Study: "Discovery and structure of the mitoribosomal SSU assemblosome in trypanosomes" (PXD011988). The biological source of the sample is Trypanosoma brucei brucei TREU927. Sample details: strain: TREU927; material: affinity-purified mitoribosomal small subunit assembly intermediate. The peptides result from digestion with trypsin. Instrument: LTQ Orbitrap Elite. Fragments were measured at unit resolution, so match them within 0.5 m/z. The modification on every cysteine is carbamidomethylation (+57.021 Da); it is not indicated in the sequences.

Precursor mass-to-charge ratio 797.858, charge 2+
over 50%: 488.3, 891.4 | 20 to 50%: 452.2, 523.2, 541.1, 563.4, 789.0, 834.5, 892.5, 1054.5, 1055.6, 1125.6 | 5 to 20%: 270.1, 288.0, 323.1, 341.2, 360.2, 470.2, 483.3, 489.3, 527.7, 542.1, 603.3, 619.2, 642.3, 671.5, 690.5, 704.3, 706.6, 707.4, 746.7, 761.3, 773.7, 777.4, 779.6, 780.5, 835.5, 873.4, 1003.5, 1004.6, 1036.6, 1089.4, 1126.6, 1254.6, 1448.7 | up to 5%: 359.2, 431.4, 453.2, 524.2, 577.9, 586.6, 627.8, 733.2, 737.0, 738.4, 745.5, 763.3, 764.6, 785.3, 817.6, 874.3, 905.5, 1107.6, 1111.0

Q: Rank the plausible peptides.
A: [Gln->pyro-Glu]-QAASEAYGGSSDGGARK, near certain

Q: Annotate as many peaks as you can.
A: y4 (431.4) | y5 (488.3) | y6 (603.3) | y7 (690.5) | y8 (777.4) | y9 (834.5) | y10 (891.4) | y11 (1054.5) | y11^2 (527.7) | y12 (1125.6) | y12^2 (563.4) | y13 (1254.6) | y13^2 (627.8) | y14^2 (671.5) | b4 (341.2) | b5 (470.2) | b6 (541.1) | b7 (704.3) | b8 (761.3) | b10 (905.5) | b16 (1448.7) | y10-H2O (873.4) | b4-H2O (323.1) | b5-H2O (452.2) | b6-H2O (523.2) | b12-H2O (1089.4) | parent-H2O^2 (789.0) | y5+i (489.3) | b6+i (542.1) | y9+i (835.5) | y10+i (892.5) | y11+i (1055.6) | y12+i (1126.6)

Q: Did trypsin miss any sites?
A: 1, namely after R16.

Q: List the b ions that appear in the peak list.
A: b4, b5, b6, b7, b8, b10 and b16.

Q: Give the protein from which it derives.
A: Uncharacterized protein (Tb09.160.2250, Q38FG8), residues 177 to 193.